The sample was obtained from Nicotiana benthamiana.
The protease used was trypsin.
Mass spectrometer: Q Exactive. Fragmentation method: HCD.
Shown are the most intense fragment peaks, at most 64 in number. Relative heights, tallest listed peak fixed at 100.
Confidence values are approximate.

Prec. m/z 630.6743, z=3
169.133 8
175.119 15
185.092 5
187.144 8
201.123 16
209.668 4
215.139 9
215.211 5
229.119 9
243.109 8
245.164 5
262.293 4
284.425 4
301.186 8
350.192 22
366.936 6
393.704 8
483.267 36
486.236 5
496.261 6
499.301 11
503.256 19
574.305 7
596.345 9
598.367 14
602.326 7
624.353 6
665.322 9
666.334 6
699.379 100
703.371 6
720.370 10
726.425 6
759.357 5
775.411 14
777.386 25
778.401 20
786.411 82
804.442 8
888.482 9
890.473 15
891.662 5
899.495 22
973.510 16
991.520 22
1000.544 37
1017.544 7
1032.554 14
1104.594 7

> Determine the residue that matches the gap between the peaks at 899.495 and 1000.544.
Peak-to-peak difference 101.049; matches threonine (T), residue mass 101.048.

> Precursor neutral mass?
Neutral mass = 3 × (m/z − 1.00728) = 1889.001 Da.

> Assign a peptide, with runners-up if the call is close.
1. KYGATAQGITLSPVQAER 0.99

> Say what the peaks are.
y6 = 699.379, y7 = 786.411, y9 = 1000.544, b8 = 777.386, y6++ = 350.192, b10 = 991.520, y8 = 899.495, y4 = 503.256, b10-H2O = 973.510, internal LS = 201.123, y1 = 175.119, b9 = 890.473, b7 = 720.370, internal IT = 215.139, internal IT-CO = 187.144, y5 = 602.326, b10++ = 496.261, internal SP = 185.092, y4-NH3 = 486.236

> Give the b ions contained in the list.
b7, b8, b9 and b10.

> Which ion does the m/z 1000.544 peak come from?
The identity of the m/z 1000.544 peak is y9: the last 9 residues (TLSPVQAER), charge 1+.

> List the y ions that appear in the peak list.
y1, y4, y5, y6, y7, y8 and y9.